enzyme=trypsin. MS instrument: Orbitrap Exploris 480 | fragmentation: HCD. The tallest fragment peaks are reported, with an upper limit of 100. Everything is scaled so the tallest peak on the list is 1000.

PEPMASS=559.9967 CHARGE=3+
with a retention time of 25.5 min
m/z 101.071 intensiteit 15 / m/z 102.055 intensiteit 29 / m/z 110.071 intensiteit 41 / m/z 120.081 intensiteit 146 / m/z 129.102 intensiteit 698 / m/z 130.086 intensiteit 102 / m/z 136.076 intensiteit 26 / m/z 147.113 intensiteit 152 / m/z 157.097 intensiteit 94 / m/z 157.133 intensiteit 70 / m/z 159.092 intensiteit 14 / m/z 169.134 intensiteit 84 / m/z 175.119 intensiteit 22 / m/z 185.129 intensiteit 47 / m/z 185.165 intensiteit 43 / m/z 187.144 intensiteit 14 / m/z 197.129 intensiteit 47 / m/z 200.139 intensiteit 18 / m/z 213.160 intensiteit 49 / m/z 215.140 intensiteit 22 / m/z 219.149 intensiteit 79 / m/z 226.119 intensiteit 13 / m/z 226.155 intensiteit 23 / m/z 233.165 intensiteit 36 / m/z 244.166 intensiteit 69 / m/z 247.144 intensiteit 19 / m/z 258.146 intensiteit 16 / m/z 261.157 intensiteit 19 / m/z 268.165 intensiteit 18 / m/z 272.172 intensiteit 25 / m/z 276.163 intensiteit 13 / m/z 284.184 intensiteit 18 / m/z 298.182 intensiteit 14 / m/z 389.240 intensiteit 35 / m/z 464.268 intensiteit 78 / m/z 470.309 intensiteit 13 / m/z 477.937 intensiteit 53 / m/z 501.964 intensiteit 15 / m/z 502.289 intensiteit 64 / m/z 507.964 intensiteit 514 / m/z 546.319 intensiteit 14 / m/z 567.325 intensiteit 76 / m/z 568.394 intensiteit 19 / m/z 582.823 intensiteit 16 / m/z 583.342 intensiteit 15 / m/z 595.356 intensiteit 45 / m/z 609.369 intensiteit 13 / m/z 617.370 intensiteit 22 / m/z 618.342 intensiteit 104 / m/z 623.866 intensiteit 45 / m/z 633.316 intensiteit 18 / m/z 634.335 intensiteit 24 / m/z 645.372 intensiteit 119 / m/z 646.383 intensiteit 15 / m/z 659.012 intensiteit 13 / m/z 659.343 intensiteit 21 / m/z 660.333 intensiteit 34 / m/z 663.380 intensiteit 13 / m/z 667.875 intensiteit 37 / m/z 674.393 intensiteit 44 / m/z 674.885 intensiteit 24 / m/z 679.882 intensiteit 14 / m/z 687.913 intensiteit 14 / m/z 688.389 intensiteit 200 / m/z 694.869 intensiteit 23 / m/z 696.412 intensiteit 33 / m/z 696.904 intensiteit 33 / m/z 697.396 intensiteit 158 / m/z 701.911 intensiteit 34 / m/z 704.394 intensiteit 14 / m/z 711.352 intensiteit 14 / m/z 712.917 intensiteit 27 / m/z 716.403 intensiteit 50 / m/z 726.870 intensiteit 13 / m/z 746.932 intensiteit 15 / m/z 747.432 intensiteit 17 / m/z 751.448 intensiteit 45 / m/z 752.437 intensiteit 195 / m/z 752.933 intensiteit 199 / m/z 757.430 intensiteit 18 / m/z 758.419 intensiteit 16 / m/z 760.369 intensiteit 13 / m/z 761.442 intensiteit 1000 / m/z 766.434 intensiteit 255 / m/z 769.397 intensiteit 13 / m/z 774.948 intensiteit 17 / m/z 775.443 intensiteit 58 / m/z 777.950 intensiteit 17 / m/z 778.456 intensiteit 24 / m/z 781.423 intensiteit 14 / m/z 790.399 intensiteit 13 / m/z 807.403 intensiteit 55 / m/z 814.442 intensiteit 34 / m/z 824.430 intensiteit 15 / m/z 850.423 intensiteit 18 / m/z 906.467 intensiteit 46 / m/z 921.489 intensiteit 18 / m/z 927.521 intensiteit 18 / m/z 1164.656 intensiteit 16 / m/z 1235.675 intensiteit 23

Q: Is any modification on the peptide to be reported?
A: Negative.

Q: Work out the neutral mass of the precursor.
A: Neutral mass = 3 × (m/z − 1.00728) = 1676.968 Da.

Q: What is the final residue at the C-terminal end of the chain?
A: The residue is lysine (K).

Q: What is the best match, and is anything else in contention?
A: GVPVRLEIGPRDLEK, high

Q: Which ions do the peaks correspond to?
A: 147.113 y1 +K | 389.240 y3 +LE | 814.442 y7 | 927.521 y8 +I | 464.268 y8(2+) | 663.380 y11(2+) +RLE | 712.917 y12(2+) +V | 761.442 y13(2+) +P | 507.964 y13(3+) | 157.097 b2 +GV | 751.448 b7 | 645.372 b12(2+) | 701.911 b13(2+) +L | 766.434 b14(2+) +E | 130.086 y1-NH3 | 258.146 y2-H2O | 752.437 y13-H2O(2+) | 752.933 y13-NH3(2+) | 129.102 a2 | 226.155 a3 | 169.134 int(VP-CO) | 197.129 int(VP) | 268.165 int(IGP) | 595.356 int(PVRLE) | 102.055 E immonium